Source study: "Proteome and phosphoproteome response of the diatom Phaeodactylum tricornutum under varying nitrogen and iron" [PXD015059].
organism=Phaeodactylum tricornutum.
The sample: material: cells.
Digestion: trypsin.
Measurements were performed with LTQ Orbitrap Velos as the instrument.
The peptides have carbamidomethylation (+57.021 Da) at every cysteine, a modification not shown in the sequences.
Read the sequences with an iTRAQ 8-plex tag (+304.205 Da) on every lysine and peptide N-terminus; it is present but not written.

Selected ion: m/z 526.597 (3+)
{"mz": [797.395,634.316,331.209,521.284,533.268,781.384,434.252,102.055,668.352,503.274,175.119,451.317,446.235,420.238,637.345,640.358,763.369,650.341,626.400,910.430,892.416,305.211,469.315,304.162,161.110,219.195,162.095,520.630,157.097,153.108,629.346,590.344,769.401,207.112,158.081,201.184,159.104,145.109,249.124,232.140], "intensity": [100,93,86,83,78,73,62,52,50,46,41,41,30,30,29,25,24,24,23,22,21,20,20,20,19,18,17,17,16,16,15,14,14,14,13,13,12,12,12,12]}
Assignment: ESFEFTSDVGR (very strong)
Molecular formula: C62[13C]7H104N17[15N]O24
Calculated monoisotopic mass: 1576.7676 Da
Intensity explained: 74%
Bonds covered: 10 of 10
Protein match: Heat shock protein Hsp90 (HSP90, B7GEF7)
Residues: 59-69
Observed mass: 1576.769 Da
Fragment assignments:
| m/z | ion |
|---|---|
| 102.055 | imm(E) |
| 157.097 | int. VG |
| 175.119 | y1 |
| 232.140 | y2 |
| 249.124 | int. FT |
| 305.211 | tag ion |
| 331.209 | y3 |
| 434.252 | b1 |
| 446.235 | y4 |
| 503.274 | b2-H2O |
| 521.284 | b2 |
| 533.268 | y5 |
| 634.316 | y6 |
| 640.358 | a3 |
| 650.341 | b3-H2O |
| 668.352 | b3 |
| 763.369 | y7-H2O |
| 769.401 | a4 |
| 781.384 | y7 |
| 797.395 | b4 |
| 892.416 | y8-H2O |
| 910.430 | y8 |